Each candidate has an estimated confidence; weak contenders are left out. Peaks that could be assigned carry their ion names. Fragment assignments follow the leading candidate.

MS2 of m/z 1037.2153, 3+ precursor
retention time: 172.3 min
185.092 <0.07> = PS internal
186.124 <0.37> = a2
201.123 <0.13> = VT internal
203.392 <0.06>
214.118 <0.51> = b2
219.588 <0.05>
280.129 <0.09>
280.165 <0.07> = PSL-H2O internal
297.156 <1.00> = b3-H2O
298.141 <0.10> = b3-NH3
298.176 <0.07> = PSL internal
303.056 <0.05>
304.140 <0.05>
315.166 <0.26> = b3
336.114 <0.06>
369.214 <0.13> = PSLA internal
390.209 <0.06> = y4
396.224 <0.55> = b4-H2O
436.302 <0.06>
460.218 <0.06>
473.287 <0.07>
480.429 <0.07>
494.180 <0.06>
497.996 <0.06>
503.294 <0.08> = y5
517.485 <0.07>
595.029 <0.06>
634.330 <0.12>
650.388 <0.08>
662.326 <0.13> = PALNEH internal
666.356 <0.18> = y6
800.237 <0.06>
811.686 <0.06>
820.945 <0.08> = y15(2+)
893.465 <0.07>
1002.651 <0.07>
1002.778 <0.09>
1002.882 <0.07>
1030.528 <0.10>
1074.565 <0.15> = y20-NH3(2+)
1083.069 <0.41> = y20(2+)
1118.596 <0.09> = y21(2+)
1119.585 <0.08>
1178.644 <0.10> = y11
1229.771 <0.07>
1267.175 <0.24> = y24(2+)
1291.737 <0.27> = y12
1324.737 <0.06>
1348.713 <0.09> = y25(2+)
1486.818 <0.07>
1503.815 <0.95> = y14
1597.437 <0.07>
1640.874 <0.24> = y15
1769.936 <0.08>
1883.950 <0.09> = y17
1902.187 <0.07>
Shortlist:
  NVTVYPSLAPALNEHPDINTALIYLGASR: confident, 99%
Mods: none
Chemical formula: C140H221N37O43
Calculated monoisotopic mass: 3108.6244 Da
Precursor mass error: -0.1 ppm
Bond coverage: 14 of 28
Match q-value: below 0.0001
Protein: Citrate lyase, subunit2 (CT1088, Q8KDG2)
Location: 62-90
Species: Chlorobaculum tepidum
Neutral mass: 3108.624 Da
Order not fixed by the main ion series: N1-V2, P6-L8, P10-L12, N13-E14, P16-D17, N19-I23, G26-R29

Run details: Source organism: Chlorobaculum tepidum TLS. The proteins were cleaved with trypsin. Peptides were fragmented with HCD.